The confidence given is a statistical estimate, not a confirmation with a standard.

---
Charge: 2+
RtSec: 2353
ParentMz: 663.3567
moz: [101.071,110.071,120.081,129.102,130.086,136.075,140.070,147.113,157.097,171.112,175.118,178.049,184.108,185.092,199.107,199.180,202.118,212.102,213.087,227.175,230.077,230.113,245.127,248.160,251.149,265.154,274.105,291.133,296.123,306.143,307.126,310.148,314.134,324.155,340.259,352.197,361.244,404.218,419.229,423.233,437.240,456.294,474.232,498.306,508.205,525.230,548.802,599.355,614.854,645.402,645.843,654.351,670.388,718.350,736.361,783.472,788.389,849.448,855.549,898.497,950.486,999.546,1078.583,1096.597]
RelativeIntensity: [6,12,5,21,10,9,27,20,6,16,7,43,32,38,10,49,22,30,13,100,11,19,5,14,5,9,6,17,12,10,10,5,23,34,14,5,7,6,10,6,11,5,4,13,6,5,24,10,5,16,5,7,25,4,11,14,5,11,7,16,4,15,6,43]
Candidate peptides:
#1 QTPTDIATHLTK (0.99)
Matched intensity: 42% | Precursor neutral mass: 1324.699 Da | Order not fixed by the main ion series: Q1-T2
Ions assigned: 101.071 -> a(1)+, 110.071 -> immonium H, 129.102 -> y(1)-H2O+, 130.086 -> y(1)-NH3+, 147.113 -> y(1)+, 202.118 -> a(2)+, 212.102 -> b(2)-H2O+, 213.087 -> b(2)-NH3+, 230.113 -> b(2)+, 248.160 -> y(2)+, 296.123 -> PTD-H2O internal, 310.148 -> ATH internal, 314.134 -> PTD internal, 352.197 -> THL internal, 361.244 -> y(3)+, 423.233 -> IATH internal, 474.232 -> b(9)-H2O++, 498.306 -> y(4)+, 525.230 -> b(5)-H2O+, 548.802 -> y(10)++, 599.355 -> y(5)+, 654.351 -> p-H2O++, 670.388 -> y(6)+, 783.472 -> y(7)+, 898.497 -> y(8)+, 999.546 -> y(9)+, 1078.583 -> y(10)-H2O+, 1096.597 -> y(10)+

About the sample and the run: The sample was obtained from Drosophila melanogaster. Protease: trypsin. The measurements used Q Exactive as the mass spectrometer and HCD for fragmentation.